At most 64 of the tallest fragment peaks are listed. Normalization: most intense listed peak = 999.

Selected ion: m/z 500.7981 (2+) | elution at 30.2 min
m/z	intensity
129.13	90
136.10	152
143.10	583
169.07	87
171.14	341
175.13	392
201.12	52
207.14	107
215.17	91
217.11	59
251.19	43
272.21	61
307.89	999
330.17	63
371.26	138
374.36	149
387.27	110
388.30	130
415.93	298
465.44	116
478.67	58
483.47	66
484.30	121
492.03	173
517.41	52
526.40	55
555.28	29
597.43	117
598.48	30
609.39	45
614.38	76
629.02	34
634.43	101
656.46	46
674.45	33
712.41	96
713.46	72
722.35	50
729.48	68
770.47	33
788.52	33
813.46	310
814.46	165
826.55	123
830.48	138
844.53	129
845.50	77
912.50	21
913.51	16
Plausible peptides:
* AVTDLLGRR | almost certain
Formula: C42H77N15O13; Calculated monoisotopic mass: 999.5825 Da; Bond coverage: 7 of 8; Neutral mass: 999.582 Da
Annotated peaks:
129.13	90	unassigned
136.10	152	unassigned
143.10	583	a2
169.07	87	unassigned
171.14	341	b2
175.13	392	y1
201.12	52	unassigned
207.14	107	unassigned
215.17	91	unassigned
217.11	59	unassigned
251.19	43	y4^2
272.21	61	b3
307.89	999	y5^2
330.17	63	unassigned
371.26	138	y3-NH3
374.36	149	unassigned
387.27	110	b4
388.30	130	y3
415.93	298	y7^2
465.44	116	y8^2
478.67	58	unassigned
483.47	66	unassigned
484.30	121	y4-NH3
492.03	173	precursor-H2O^2
517.41	52	unassigned
526.40	55	unassigned
555.28	29	unassigned
597.43	117	y5-NH3
598.48	30	y5-NH3 iso1
609.39	45	unassigned
614.38	76	y5
629.02	34	unassigned
634.43	101	unassigned
656.46	46	unassigned
674.45	33	unassigned
712.41	96	y6-NH3
713.46	72	unassigned
722.35	50	unassigned
729.48	68	y6
770.47	33	unassigned
788.52	33	unassigned
813.46	310	y7-NH3
814.46	165	y7-NH3 iso1
826.55	123	b8
830.48	138	y7
844.53	129	unassigned
845.50	77	unassigned
912.50	21	y8-NH3
913.51	16	unassigned

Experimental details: The sample originates from Homo sapiens. Cleavage enzyme: trypsin. Spectra were recorded on Orbitrap Fusion using HCD fragmentation. Fragment masses are of low resolution, good to about 0.5 m/z.